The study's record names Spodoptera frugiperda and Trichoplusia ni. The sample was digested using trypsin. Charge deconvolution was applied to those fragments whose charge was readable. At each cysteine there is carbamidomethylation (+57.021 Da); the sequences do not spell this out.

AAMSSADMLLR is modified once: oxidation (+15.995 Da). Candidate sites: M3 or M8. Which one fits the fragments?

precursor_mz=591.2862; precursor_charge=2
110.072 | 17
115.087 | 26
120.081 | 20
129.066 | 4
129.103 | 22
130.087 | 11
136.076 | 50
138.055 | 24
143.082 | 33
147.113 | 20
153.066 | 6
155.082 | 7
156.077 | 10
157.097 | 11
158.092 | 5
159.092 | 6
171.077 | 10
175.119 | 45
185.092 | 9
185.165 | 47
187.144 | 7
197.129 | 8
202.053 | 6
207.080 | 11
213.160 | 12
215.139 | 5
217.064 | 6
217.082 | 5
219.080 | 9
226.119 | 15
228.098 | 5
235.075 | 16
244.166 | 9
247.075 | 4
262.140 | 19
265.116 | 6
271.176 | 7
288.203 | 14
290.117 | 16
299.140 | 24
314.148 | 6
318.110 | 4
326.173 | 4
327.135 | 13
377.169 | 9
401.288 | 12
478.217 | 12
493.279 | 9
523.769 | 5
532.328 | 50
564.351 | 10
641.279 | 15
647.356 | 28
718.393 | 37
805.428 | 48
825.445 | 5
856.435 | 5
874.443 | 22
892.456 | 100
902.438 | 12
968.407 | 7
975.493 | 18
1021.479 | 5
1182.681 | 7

M3 fits y(4) at 532.328, y(7) at 805.428 and y(8) at 892.456; the alternative, M8, fails to. The modification is located at M3, i.e. AAM[Oxidation]SSADMLLR.

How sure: confident
What each peak is:
892.46  y(8)
532.33  y(4)
805.43  y(7)
175.12  y(1)
718.39  y(6)
143.08  b(2)
647.36  y(5)
115.09  a(2)
874.44  y(8)-H2O
975.49  y(9)-CH4SO
235.08  int. M[Oxidation]S
290.12  b(3)
226.12  b(3)-CH4SO
288.20  y(2)
401.29  y(3)
207.08  int. M[Oxidation]S-CO
219.08  int. AM[Oxidation]
271.18  y(2)-NH3
217.06  int. M[Oxidation]S-H2O
158.09  y(1)-NH3
1021.48  y(9)-H2O
318.11  int. ADM
247.08  int. DM